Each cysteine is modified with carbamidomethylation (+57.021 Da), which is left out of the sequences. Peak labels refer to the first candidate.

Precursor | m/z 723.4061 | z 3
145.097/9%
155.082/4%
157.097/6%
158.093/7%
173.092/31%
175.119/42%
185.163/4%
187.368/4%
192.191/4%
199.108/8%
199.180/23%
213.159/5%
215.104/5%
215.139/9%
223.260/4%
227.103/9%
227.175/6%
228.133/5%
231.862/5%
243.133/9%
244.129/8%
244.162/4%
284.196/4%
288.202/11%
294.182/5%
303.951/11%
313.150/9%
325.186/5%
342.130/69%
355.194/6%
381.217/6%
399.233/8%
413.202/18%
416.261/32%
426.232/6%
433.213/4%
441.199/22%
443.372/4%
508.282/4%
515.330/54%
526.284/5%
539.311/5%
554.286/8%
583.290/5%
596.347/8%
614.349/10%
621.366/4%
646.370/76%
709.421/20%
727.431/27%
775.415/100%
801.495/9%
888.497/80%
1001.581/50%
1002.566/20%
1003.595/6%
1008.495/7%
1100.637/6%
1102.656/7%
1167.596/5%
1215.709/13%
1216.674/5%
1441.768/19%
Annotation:
175.119 y1
288.202 y2
416.261 y3
515.330 y4
646.370 y5
775.415 y6
888.497 y7
1001.581 y8
1441.768 y12
173.092 b2
244.129 b3
614.349 b7
727.431 b8
158.093 y1-17
399.233 y3-17
155.082 b2-18
313.150 b4-18
426.232 b5-18
709.421 b8-18
145.097 a2
199.108 int PE-28
199.180 int LL-28
213.159 int VL
215.104 int DV
215.139 int LE-28
227.103 int PE
227.175 int LL
228.133 int VQ
243.133 int LE
284.196 int LLG
342.130 int PED
441.199 int PEDV
554.286 int PEDVL
Candidate peptides:
- TAASLLGLPEDVLLEMVQIR (99%)
Formula: C96H166N24O30S | Precursor error: +1.9 ppm | Explained intensity: 79% | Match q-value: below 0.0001 | Observed mass: 2167.196 Da | Order taken from the database: T1-A2, S4-G7, P9-V12

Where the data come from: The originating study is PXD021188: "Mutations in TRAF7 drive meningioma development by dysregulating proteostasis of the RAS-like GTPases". Sampled organism(s): Homo sapiens. Tryptic digests of meningeal cells; about 3 µg peptides on an Ultimate 3000 RSLCnano with in-house C18 column and 140 min gradient, coupled to a Q Exactive HF; data-dependent top-16 acquisition, positive mode, HCD. Sample details: material: primary meningeal cells; extract: tryptic digest, total proteome. The peptides come from proteins digested with trypsin. These spectra were measured on Q Exactive HF.